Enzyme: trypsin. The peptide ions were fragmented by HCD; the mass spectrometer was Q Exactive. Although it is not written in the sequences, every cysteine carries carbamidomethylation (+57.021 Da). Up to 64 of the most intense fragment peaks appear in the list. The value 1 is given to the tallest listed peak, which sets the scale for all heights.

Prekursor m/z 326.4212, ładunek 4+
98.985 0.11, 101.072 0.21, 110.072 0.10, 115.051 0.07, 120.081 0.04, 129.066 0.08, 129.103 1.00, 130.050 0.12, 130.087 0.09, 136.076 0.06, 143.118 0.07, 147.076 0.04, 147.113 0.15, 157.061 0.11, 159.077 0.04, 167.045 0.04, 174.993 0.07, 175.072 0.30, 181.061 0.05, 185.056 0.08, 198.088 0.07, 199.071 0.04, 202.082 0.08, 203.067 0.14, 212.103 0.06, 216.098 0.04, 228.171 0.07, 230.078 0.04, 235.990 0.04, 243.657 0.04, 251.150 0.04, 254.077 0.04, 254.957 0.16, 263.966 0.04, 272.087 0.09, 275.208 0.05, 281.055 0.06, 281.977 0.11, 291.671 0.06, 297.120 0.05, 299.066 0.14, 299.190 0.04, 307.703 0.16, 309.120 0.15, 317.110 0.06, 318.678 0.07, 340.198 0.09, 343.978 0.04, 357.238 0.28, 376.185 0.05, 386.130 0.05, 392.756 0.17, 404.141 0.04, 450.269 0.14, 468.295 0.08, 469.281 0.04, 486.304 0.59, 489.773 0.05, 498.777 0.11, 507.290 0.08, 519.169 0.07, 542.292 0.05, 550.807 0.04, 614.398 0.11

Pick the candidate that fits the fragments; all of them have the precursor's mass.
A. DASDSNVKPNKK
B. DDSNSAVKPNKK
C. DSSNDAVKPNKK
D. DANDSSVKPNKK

DSSNDAVKPNKK (C). The counts of b and y ions that match are 7 for A, 9 for B, 14 for C and 7 for D.

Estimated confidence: secure, 99%
Peak assignments: {"129.103": "y1-H2O", "486.304": "y4", "175.072": "a2", "357.238": "y6++", "392.756": "y7++", "307.703": "y5++", "147.113": "y1", "450.269": "y8++", "203.067": "b2", "614.398": "y5", "498.777": "y9-NH3++", "130.087": "y1-NH3", "340.198": "internal KPN", "272.087": "b3-H2O", "202.082": "internal SN", "507.290": "y9++", "468.295": "y4-H2O", "185.056": "b2-H2O", "228.171": "internal VK", "519.169": "b5", "212.103": "internal PN", "317.110": "internal SND", "542.292": "y10-NH3++", "275.208": "y2", "386.130": "b4-H2O", "299.190": "y5-NH3++", "550.807": "y10++", "243.657": "y4++", "469.281": "y4-NH3", "230.078": "internal ND", "404.141": "b4"}